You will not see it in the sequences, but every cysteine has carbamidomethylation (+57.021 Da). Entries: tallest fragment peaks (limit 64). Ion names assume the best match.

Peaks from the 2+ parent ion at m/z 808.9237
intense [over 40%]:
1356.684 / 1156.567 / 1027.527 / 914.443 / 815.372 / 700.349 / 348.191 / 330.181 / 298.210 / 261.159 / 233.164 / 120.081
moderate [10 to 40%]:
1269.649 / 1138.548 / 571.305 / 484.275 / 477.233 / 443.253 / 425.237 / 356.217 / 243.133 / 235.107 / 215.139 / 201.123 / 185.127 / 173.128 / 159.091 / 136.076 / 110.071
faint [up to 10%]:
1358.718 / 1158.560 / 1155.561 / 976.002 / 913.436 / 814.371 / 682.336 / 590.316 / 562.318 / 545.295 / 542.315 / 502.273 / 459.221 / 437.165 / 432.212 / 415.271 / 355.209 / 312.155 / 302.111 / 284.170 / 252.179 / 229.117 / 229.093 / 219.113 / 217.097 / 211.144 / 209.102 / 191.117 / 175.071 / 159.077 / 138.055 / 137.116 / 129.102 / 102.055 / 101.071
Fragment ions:
| m/z | ion |
|---|---|
| 120.08 | imm. F |
| 233.16 | a2 |
| 815.37 | y7 |
| 914.44 | y8 |
| 1027.53 | y9 |
| 261.16 | b2 |
| 330.18 | b3-H2O |
| 1156.57 | y10 |
| 700.35 | y6 |
| 1356.68 | y12 |
| 348.19 | b3 |
| 298.21 | y2 |
| 173.13 | int SL-CO |
| 201.12 | int SL |
| 571.31 | y5 |
| 185.13 | y1 |
| 243.13 | int LE |
| 1269.65 | y11 |
| 484.28 | y4 |
| 235.11 | int FS |
| 215.14 | int LE-CO |
| 1138.55 | y10-H2O |
| 477.23 | int FSLE |
| 356.22 | int LEL |
| 590.32 | b5 |
| 682.34 | y6-H2O |
| 102.06 | imm. E |
| 217.10 | int FS-H2O |
Peptide candidates:
  LFSLELVDESGEIR[Label:13C(6)15N(4)] (secure)
Modifications: a heavy SILAC label on R14
Calculated monoisotopic mass: 1615.8333 Da
Error: -0.3 ppm
Share of listed intensity explained: 80%
Backbone bonds with an ion: 11 of 13
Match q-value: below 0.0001
Protein's organism: Homo sapiens
Measured neutral mass: 1615.833 Da
Residues whose order the peaks leave open: L1-F2, G11-E12

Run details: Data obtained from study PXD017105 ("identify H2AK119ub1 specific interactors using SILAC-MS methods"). Origin (species): Homo sapiens. Recorded for this sample: strain: HEK293T; material: nuclear extract pull-down; extract: mononucleosome pull-down, in-gel digest; bait: H2AK119ub1 mononucleosome and unmodified H2A mononucleosome mixed. Digest: trypsin. Fragmentation by HCD; spectra measured on Q Exactive.